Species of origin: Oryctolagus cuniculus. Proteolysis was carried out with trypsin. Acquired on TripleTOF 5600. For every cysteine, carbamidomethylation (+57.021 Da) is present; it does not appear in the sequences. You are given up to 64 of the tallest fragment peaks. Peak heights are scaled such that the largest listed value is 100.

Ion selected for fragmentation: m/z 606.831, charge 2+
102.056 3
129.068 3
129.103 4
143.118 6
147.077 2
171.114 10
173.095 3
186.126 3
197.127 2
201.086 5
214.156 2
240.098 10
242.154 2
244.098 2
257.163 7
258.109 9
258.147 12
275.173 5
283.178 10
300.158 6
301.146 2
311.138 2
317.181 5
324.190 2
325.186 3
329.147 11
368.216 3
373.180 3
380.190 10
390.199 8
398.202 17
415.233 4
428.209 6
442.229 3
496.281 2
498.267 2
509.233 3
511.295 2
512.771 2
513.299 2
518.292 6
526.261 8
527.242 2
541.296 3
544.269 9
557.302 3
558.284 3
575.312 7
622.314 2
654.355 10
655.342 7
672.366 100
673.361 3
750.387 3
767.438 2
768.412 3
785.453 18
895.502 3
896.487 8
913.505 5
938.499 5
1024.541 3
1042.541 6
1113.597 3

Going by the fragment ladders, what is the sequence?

Neutral precursor mass: 1211.647 Da, from m/z 606.831 at charge 2+.

y ions: C-terminus first, starting mass water plus a proton (19.018):
y2 275.173: +256.155 = a gap, perhaps K + Q
y3 390.199: +115.026 = D
y4 518.292: +128.093 = K
y5 575.312: +57.020 = G
y6 672.366: +97.054 = P
y7 785.453: +113.087 = L/I
y8 913.505: +128.052 = Q
y9 1042.541: +129.036 = E
y10 1113.597: +71.056 = A
Subtract the last y ion from the whole peptide (MH+): 99.06 = V

Reading from the N-terminal end, the b series starts at a proton (1.007):
b2 171.114: +170.107 = a gap, perhaps A + V, or G + L/I
b3 300.158: +129.044 = E
b4 428.209: +128.051 = Q
b5 541.296: +113.087 = L/I
b? 938.499: +397.203 = a gap (residues unknown)
(MH+ - H2O) less the final b ion: 256.15 = a gap, perhaps K + Q

Result: VAEQLPGKD{256.155}, incomplete where a mass is shown. Each L may be isoleucine.

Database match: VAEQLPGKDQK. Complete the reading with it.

256.155 = QK (calculated 256.154)
The peptide's calculated mass is 1211.651 Da.

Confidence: near certain, 99%
Annotation: 102.056 Imm-E, 129.103 y1-H2O, 143.118 a2, 171.114 b2, 186.126 internal GK, 201.086 internal AE, 240.098 internal EQ-H2O, 257.163 y2-H2O, 258.109 internal EQ, 258.147 y2-NH3, 275.173 y2, 283.178 internal PGK, 300.158 b3, 311.138 internal AEQ-H2O, 329.147 internal AEQ, 390.199 y3, 398.202 internal PGKD, 428.209 b4, 442.229 internal AEQL, 512.771 y9-H2O++, 518.292 y4, 526.261 internal PGKDQ, 541.296 b5, 557.302 y10++, 558.284 y5-NH3, 575.312 y5, 654.355 y6-H2O, 655.342 y6-NH3, 672.366 y6, 767.438 y7-H2O, 768.412 y7-NH3, 785.453 y7, 895.502 y8-H2O, 896.487 y8-NH3, 913.505 y8, 938.499 b9, 1024.541 y9-H2O, 1042.541 y9, 1113.597 y10